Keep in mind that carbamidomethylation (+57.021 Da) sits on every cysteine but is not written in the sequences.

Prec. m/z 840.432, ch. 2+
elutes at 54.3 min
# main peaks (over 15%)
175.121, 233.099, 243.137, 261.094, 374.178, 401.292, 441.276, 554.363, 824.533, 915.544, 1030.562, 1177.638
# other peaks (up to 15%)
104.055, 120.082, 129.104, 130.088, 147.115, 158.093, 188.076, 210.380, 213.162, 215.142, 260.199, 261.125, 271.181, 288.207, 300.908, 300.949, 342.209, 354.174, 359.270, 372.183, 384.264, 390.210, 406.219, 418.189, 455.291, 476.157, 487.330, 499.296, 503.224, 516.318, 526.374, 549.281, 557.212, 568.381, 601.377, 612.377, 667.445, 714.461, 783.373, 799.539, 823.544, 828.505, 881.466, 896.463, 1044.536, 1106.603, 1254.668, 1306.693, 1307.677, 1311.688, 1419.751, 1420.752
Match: MELEFDSNLNGAVIK
Estimated confidence: very high
Next best: none close
Mods: none | Molecular formula: C73H118N18O25S | Monoisotopic mass: 1678.8236 Da | Bonds covered: 12 of 14 | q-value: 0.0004 | Protein match: Cell division protein FtsZ (ftsZ, A0AAW9K2R4) | Organism: Carnobacterium maltaromaticum | Precursor neutral mass: 1678.849 Da | Order not shown by the fragments: M1-E2, G11-A12
Fragment annotation: 147.115 y1; 260.199 y2; 359.270 y3; 487.330 y5; 601.377 y6; 714.461 y7; 828.505 y8; 915.544 y9; 1030.562 y10; 1177.638 y11; 1306.693 y12; 1419.751 y13; 261.094 b2; 374.178 b3; 503.224 b4; 129.104 y1-H2O; 130.088 y1-NH3; 233.099 a2; 372.183 internal ELE; 390.210 internal LEF; 104.055 imm. M; 120.082 imm. F; 1420.752 y13 13C

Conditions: The proteins were cleaved with trypsin. MS instrument: Q Exactive HF-X | fragmentation: HCD.